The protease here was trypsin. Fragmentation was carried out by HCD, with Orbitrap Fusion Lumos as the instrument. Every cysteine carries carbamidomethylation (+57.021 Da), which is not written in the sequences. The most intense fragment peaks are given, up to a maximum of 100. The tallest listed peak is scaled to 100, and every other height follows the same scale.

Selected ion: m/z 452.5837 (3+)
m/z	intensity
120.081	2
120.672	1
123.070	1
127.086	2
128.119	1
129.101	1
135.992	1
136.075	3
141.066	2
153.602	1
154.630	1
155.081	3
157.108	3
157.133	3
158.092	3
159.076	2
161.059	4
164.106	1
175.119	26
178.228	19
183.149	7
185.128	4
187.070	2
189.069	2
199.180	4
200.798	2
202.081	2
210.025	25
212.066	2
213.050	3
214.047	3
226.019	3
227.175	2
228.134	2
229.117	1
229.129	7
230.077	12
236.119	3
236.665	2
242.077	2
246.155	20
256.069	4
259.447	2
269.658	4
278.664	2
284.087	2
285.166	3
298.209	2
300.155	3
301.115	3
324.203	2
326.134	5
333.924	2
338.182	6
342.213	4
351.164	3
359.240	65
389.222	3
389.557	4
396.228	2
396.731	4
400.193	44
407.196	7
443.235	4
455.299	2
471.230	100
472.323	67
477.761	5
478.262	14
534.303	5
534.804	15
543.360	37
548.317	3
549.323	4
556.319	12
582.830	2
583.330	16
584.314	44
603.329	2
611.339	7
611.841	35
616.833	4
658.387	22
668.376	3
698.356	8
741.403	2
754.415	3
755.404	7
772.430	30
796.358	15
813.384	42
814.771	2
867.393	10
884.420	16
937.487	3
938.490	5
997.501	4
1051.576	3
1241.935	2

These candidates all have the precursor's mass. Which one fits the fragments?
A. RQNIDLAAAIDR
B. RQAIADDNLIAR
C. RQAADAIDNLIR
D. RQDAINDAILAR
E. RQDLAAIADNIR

The answer is RQDAINDAILAR, option D. Matched b and y ions by option: 2 for A, 8 for B, 2 for C, 18 for D and 6 for E.

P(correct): 0.99
Labelled peaks: 175.119 = y1, 246.155 = y2, 359.240 = y3, 472.323 = y4, 236.665 = y4++, 543.360 = y5, 658.387 = y6, 772.430 = y7, 285.166 = b2, 400.193 = b3, 471.230 = b4, 236.119 = b4++, 584.314 = b5, 698.356 = b6, 813.384 = b7, 407.196 = b7++, 884.420 = b8, 997.501 = b9, 157.108 = y1-H2O, 158.092 = y1-NH3, 229.129 = y2-NH3, 342.213 = y3-NH3, 455.299 = y4-NH3, 754.415 = y7-H2O, 755.404 = y7-NH3, 796.358 = b7-NH3, 867.393 = b8-NH3, 443.235 = a4, 556.319 = a5, 157.133 = internal-AI-CO, 159.076 = internal-DA-CO, 185.128 = internal-AI, 187.070 = internal-DA, 199.180 = internal-IL-CO, 202.081 = internal-ND-CO, 227.175 = internal-IL, 228.134 = internal-IN, 230.077 = internal-ND, 298.209 = internal-AIL, 300.155 = internal-DAI, 301.115 = internal-NDA